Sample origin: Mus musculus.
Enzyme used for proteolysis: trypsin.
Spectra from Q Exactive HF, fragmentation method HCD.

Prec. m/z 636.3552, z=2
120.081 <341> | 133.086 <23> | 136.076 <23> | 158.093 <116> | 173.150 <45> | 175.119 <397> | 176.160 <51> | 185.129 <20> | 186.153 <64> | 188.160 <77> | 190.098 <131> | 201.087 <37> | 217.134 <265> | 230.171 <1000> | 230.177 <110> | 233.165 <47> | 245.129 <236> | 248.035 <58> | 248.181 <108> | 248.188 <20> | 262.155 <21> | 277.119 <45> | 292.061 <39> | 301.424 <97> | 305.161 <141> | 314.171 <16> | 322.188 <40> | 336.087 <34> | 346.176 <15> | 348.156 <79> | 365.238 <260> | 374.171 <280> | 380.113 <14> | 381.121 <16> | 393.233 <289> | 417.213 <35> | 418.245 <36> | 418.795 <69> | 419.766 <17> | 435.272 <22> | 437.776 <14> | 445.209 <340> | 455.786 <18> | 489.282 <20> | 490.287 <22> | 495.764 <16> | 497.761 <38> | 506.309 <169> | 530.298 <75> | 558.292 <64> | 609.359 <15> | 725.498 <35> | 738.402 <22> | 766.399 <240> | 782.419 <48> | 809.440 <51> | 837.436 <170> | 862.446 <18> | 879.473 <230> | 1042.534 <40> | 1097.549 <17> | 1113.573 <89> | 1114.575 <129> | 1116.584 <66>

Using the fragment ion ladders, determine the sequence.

The precursor has m/z 636.3552 and charge 2+, which gives a neutral mass of 1270.696 Da.

Beginning at water plus a proton (19.018), read the y ions from the C-terminus:
y1 175.119: +156.101 = R
y2 322.188: +147.069 = F
y3 435.272: +113.084 = L/I
y4 506.309: +71.037 = A
y6 782.419: +276.110 = a gap (could be E + F, in either order)
y7 879.473: +97.054 = P
Subtracting the last y ion from MH+: 392.23 = Y with the terminal +229.16

Beginning at a proton (1.007), read the b ions from the N-terminus:
b1 393.233: +392.226 = Y with the terminal +229.16
b2 490.287: +97.054 = P
b4 766.399: +276.112 = a gap (could be E + F, in either order)
b5 837.436: +71.037 = A
MH+ - H2O - last b ion: 416.26 = a stretch that the mass alone does not identify

Together the steps give [TMT6plex]-YP[276.112 Da]ALFR, with each open stretch written as its mass. Each L may be isoleucine.

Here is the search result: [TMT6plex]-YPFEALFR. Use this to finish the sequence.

276.112: FE, 276.111 by calculation
Calculated mass 1270.691 Da; observed 1270.696 Da.

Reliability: 99%
Assignments:
* 120.081 = immonium F
* 136.076 = immonium Y
* 158.093 = y1-NH3
* 175.119 = y1
* 230.171 = intact tag
* 305.161 = y2-NH3
* 314.171 = int(EAL)
* 322.188 = y2
* 348.156 = int(FEA)
* 365.238 = a1
* 374.171 = int(PFE)
* 393.233 = b1
* 418.245 = y3-NH3
* 435.272 = y3
* 445.209 = int(PFEA)
* 489.282 = y4-NH3
* 490.287 = b2
* 506.309 = y4
* 558.292 = int(PFEAL)
* 609.359 = a3
* 738.402 = a4
* 766.399 = b4
* 782.419 = y6
* 809.440 = a5
* 837.436 = b5
* 862.446 = y7-NH3
* 879.473 = y7